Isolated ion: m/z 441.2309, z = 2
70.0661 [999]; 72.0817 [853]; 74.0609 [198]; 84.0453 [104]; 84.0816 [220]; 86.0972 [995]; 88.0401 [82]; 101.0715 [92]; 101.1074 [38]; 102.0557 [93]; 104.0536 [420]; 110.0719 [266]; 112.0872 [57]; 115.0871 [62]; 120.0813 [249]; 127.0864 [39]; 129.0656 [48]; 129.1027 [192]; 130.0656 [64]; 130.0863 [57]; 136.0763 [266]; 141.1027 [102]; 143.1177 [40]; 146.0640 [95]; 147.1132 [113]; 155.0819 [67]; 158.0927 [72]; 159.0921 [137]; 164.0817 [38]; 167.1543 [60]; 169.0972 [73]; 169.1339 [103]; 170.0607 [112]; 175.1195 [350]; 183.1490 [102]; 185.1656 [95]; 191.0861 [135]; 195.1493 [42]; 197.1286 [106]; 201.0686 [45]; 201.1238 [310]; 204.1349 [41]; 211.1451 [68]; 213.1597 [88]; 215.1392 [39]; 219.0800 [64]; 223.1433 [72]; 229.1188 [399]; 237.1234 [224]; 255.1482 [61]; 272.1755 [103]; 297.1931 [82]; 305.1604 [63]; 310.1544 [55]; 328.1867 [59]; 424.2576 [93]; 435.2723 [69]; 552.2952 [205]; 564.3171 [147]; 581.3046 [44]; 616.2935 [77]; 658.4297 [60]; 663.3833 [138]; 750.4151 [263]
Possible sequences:
- MSVEIFR, probability 0.99
Modified residues: none
Chemical formula: C39H64N10O11S
Calculated mass: 880.4477 Da
Precursor error: -0.5 ppm
Intensity explained: 41%
Bond coverage: 5 of 6
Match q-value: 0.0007
From protein: Radical SAM superfamily protein (SRIMR7_27150, A0ABY3Z8I3)
Protein positions: 271-277
Protein's organism: Streptomyces rimosus
Stretches of unproven order: I5-F6
Fragment annotation: L/I immonium 86.0972 | V immonium 72.0817 | M immonium 104.0536 | y1 175.1195 | y6 750.4151 | F immonium 120.0813 | y4 564.3171 | y5 663.3833 | a2 191.0861 | E-H2O immonium 84.0453 | E immonium 102.0557 | y1-NH3 158.0927 | y3 435.2723 | b2 219.0800 | y2-NH3 305.1604 | R-NH3 immonium 112.0872 | b2-H2O 201.0686

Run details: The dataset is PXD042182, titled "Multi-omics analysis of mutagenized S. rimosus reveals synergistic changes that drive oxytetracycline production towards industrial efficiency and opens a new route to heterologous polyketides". The sample was prepared from Streptomyces rimosus subsp. rimosus. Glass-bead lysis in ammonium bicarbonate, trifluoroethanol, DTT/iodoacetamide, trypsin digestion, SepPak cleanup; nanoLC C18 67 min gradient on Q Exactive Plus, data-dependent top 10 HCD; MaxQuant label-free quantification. Protease for the digest: trypsin. Peaks come from MaxQuant's processed lists, in which most multiply charged fragments are given as 1+.